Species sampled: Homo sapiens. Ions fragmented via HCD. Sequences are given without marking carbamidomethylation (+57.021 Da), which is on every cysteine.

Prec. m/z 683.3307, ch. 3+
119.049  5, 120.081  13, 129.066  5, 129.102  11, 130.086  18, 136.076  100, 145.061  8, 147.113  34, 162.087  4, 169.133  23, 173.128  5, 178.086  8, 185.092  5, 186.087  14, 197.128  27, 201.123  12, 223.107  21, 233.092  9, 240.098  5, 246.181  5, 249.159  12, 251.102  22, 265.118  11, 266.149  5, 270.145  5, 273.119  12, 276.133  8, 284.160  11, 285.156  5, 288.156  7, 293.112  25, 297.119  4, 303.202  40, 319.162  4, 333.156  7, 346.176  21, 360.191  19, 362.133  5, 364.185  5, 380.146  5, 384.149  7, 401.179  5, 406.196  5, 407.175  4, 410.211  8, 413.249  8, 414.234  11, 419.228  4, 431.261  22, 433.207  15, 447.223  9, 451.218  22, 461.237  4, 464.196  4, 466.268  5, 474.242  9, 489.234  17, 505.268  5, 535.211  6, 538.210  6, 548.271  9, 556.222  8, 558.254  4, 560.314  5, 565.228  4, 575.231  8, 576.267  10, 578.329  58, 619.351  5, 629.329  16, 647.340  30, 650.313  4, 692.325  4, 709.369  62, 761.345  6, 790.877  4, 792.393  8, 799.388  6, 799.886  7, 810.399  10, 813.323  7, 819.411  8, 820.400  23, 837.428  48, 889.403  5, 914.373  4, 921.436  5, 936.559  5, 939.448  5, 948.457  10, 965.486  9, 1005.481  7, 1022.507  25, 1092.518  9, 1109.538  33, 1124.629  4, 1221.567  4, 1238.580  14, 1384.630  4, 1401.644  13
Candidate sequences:
1. YSLSPVYESGQQMFQGVK [0.99]
Molecular formula: C92H138N22O29S
Calculated monoisotopic mass: 2046.9721 Da
Precursor mass error: -0.9 ppm
Protein: Kallikrein-5 (KLK5, Q9Y337)
Species: Homo sapiens
Measured neutral mass: 2046.970 Da
Order not shown by the fragments: Y1-S2
Explained peaks:
147.11 y1
246.18 y2
303.20 y3
431.26 y4
578.33 y5
709.37 y6
837.43 y7
965.49 y8
1022.51 y9
1109.54 y10
1238.58 y11
1401.64 y12
799.39 y14++
251.10 b2
364.19 b3
451.22 b4
548.27 b5
647.34 b6
810.40 b7
939.45 b8
129.10 y1-H2O
130.09 y1-NH3
413.25 y4-H2O
414.23 y4-NH3
820.40 y7-NH3
948.46 y8-NH3
1005.48 y9-NH3
1092.52 y10-NH3
1384.63 y12-NH3
692.33 y12-H2O++
790.88 y14-NH3++
233.09 b2-H2O
346.18 b3-H2O
433.21 b4-H2O
629.33 b6-H2O
792.39 b7-H2O
921.44 b8-H2O
223.11 a2
145.06 int. SG
169.13 int. PV-CO
173.13 int. SL-CO
185.09 int. SP
186.09 int. GQ
197.13 int. PV
201.12 int. SL
265.12 int. YE-CO
266.15 int. SPV-H2O
270.15 int. SLS-H2O
273.12 int. SGQ
276.13 int. FQ
284.16 int. SPV
285.16 int. QGV
288.16 int. SLS
293.11 int. YE
333.16 int. FQG
360.19 int. PVY
362.13 int. YES-H2O
380.15 int. YES
401.18 int. SGQQ
407.18 int. QMF
447.22 int. SPVY
464.20 int. MFQG
489.23 int. PVYE
576.27 int. PVYES
120.08 F immonium
136.08 Y immonium
799.89 y14++ 13C